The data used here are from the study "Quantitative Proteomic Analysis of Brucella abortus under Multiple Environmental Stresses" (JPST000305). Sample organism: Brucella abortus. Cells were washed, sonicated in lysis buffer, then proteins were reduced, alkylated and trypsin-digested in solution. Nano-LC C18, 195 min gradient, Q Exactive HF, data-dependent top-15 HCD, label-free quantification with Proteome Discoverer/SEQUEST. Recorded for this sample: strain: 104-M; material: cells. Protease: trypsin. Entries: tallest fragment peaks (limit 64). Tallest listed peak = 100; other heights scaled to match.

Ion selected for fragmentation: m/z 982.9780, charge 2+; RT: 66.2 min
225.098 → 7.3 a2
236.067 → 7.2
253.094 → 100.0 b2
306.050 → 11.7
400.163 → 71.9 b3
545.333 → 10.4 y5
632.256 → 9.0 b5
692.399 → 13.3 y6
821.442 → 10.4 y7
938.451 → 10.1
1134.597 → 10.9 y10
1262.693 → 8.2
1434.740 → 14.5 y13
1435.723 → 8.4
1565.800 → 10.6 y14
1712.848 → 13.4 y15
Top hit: DHFMTAQEALEFGLIDK
Estimated probability: 99%
Runners-up: none
Monoisotopic mass: 1963.9350 Da
Precursor error: +3.3 ppm
Matched intensity: 86%
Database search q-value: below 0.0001
Measured neutral mass: 1963.941 Da
Order not fixed by the main ion series: D1-H2, A6-Q7, E8-L10, G13-K17